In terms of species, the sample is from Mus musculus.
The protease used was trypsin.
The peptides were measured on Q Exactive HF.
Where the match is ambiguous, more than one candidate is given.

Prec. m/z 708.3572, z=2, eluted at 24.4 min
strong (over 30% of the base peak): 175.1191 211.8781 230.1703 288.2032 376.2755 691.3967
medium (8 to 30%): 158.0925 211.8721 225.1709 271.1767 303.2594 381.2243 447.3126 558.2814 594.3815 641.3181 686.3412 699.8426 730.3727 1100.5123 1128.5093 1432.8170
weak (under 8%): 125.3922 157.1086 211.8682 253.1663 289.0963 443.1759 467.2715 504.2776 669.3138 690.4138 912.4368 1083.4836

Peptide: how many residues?
Peptide length = 11 residues.

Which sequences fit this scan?
  RLQC(cam)QPESELR (firm)

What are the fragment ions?
288.2032 = y(2), 175.1191 = y(1), 1100.5123 = a(9), 558.2814 = b(4), 158.0925 = y(1)-NH3, 730.3727 = y(6), 699.8426 = p-NH3 2+, 271.1767 = y(2)-NH3, 686.3412 = b(5), 381.2243 = b(3)-NH3, 1128.5093 = b(9), 669.3138 = b(5)-NH3, 912.4368 = b(7), 157.1086 = y(1)-H2O, 504.2776 = y(4), 253.1663 = b(2)-NH3, 443.1759 = PESE internal